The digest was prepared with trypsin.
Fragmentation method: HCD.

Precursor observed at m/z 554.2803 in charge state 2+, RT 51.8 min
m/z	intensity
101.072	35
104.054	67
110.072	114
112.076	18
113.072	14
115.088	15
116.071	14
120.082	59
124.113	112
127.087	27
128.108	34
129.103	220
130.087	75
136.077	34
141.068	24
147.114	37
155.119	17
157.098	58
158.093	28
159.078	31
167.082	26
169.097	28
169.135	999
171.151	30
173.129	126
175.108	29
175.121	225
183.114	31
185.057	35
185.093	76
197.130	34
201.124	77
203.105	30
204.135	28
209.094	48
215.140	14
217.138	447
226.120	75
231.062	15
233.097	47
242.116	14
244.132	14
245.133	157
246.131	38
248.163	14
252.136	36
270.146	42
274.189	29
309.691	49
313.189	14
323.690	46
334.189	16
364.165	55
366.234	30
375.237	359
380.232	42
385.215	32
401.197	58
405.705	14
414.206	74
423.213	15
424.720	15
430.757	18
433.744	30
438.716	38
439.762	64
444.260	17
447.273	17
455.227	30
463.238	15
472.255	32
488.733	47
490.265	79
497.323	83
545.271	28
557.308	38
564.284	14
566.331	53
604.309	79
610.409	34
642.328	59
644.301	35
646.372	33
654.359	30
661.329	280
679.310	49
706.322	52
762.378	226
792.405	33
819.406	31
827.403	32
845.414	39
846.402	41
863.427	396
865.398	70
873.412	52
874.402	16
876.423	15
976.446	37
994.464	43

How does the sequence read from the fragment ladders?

The neutral mass is 1106.546 Da for the 2+ precursor at m/z 554.2803.

Reading from the C-terminal end, the y series starts at water plus a proton (19.018):
y1 175.121: +156.103 = R
y2 274.189: +99.068 = V
y3 375.237: +101.048 = T
y4 490.265: +115.028 = perhaps D
y5 604.309: +114.044 = N
y6 661.329: +57.020 = G
y7 762.378: +101.049 = T
y8 863.427: +101.049 = T
y9 994.464: +131.037 = M
Gap between the last y ion and the whole peptide (MH+): 113.09 = L/I

Partial sequence: LMTTGN<115.028>TVR. Any L could be I.

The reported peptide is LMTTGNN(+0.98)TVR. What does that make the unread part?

115.028 Da is N(+0.98), whose residues add up to 115.027.
Peptide mass: 1106.539 Da (calculated).

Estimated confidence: confident, 98%
Explained peaks: 175.121 y1+, 274.189 y2+, 375.237 y3+, 490.265 y4+, 604.309 y5+, 661.329 y6+, 762.378 y7+, 863.427 y8+, 994.464 y9+, 245.133 b2+, 158.093 y1-NH3+, 472.255 y4-H2O+, 644.301 y6-NH3+, 845.414 y8-H2O+, 846.402 y8-NH3+, 423.213 y8-H2O++, 488.733 y9-H2O++, 217.138 a2+, 545.271 p-H2O++, 104.054 imm M